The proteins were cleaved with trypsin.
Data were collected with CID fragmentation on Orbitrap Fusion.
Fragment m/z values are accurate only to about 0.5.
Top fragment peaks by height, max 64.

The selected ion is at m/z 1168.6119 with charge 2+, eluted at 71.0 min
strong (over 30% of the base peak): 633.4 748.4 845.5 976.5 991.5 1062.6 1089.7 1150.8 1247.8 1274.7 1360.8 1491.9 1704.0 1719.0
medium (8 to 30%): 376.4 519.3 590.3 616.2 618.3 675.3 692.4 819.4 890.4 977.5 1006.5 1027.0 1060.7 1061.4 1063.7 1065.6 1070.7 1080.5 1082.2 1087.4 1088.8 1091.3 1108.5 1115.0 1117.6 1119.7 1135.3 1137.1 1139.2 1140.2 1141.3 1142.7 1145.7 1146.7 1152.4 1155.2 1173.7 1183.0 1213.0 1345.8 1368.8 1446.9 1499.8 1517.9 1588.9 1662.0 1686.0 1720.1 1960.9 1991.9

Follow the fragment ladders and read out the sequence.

The precursor at m/z 1168.6119 with charge 2+ has a neutral mass of 2335.209 Da.

y ladder, starting at 19.018 for water plus a proton, read from the C-terminus:
y1 376.4: +357.4 = K(+229.16)
y3 633.4: +257.0 = maybe A + W, or C(+57.02) + P, or E + Q, or R + T; order not shown
y4 748.4: +115.0 = D
y5 819.4: +71.0 = A
y6 890.4: +71.0 = A
y7 991.5: +101.1 = T
y8 1062.6: +71.1 = A
y10 1247.8: +185.2 = maybe A + N, or G + Q; order not shown
y11 1360.8: +113.0 = L/I
y12 1491.9: +131.1 = M
y ion 1662.0: +170.1 = maybe A + V, or G + L/I; order not shown
y ion 1719.0: +57.0 = G
y ion 1991.9: +272.9 = maybe C(+57.02) + L/I, or S + W; order not shown
Intact peptide (MH+) less the final y ion: 344.3 = D with the terminal +229.16

The b ions, taken from the N-terminus, build up from a proton (1.007):
b ion 519.3: +518.3 = maybe C(+57.02) + E, after taking off the terminal +229.16; order not shown
b ion 618.3: +99.0 = V
b ion 675.3: +57.0 = G
b ion 845.5: +170.2 = maybe A + V, or G + L/I; order not shown
b ion 976.5: +131.0 = M
b ion 1089.7: +113.2 = L/I
b ion 1146.7: +57.0 = G
b ion 1274.7: +128.0 = Q
b ion 1345.8: +71.1 = A
b ion 1446.9: +101.1 = T
b ion 1517.9: +71.0 = A
b ion 1588.9: +71.0 = A
b ion 1704.0: +115.1 = D
b ion 1960.9: +256.9 = maybe A + W, or C(+57.02) + P, or E + Q, or R + T; order not shown
From the last b ion up to MH+ less water: 357.3 = K(+229.16)

Joining the ladders at b 519.3 and y 1991.9: 174.0 = a gap consistent with S + S

Combined: (tmt)-D<gap 174.0>VG<gap 170.2>MLGQATAAD<gap 256.9>K(tmt). These steps give only the mass of each gap. Any L could be I.

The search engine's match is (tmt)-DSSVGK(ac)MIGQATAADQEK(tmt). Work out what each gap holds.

SS weighs 174.064, for the gap of 174.0.
K(ac) weighs 170.106, for the gap of 170.2.
QE weighs 257.101, for the gap of 256.9.
Peptide mass: 2335.210 Da (calculated).

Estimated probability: 99%
Fragment ions:
y1: 376.4
b3: 519.3
a4: 590.3
b4: 618.3
y3: 633.4
b5: 675.3
y4: 748.4
y5: 819.4
b6: 845.5
y6: 890.4
b7: 976.5
b7 iso1: 977.5
y7: 991.5
y8: 1062.6
y8 iso1: 1063.7
b8: 1089.7
b9: 1146.7
y9-NH3: 1173.7
y10: 1247.8
b10: 1274.7
b11: 1345.8
y11: 1360.8
b12: 1446.9
y12: 1491.9
b13-H2O: 1499.8
b13: 1517.9
b14: 1588.9
y13: 1662.0
b15-H2O: 1686.0
b15: 1704.0
y14: 1719.0
y14 iso1: 1720.1
b17: 1960.9
y17: 1991.9